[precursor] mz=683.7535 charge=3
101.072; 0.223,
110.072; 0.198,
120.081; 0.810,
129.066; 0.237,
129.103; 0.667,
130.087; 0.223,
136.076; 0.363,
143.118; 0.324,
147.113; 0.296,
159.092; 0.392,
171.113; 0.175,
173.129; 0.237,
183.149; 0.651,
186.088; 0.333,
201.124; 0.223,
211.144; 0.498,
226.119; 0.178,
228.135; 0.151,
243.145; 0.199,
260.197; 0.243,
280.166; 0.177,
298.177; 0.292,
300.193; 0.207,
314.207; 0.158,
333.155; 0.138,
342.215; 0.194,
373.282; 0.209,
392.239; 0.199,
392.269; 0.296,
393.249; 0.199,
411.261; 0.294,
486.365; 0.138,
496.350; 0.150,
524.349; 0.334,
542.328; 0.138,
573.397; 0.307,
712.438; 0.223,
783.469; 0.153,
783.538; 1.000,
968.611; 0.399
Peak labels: 147.113 -> y1, 260.197 -> y2, 373.282 -> y3, 486.365 -> y4, 573.397 -> y5, 783.538 -> y7, 392.269 -> y7^2+, 968.611 -> y9, 243.145 -> b2, 342.215 -> b3, 542.328 -> b5, 712.438 -> b7, 783.469 -> b8, 392.239 -> b8^2+, 129.103 -> y1-H2O, 130.087 -> y1-NH3, 226.119 -> b2-NH3, 186.088 -> internal AGG, 228.135 -> internal GGI, 280.166 -> internal PLS-H2O, 298.177 -> internal PLS, 300.193 -> internal VTV, 314.207 -> internal TVL, 411.261 -> internal PLSL, 101.072 -> immonium Q
First choice: NKVTVLGAAGGIGQPLSLLLK
Estimated confidence: 0.99
Alternative assignments: -
Mass error: +1.4 ppm
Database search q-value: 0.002
Neutral mass: 2048.239 Da
Specificity: one end was not made by the enzyme
Order not shown by the fragments: N1-K2, T4-V5, L6-G7, A9-I12, G13-Q14, P15-L16

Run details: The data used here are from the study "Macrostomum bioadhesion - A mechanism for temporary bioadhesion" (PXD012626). organism=Macrostomum lignano. Recorded for this sample: strain: DV1. Digestion was done with trypsin. Data were collected with HCD fragmentation on Q Exactive.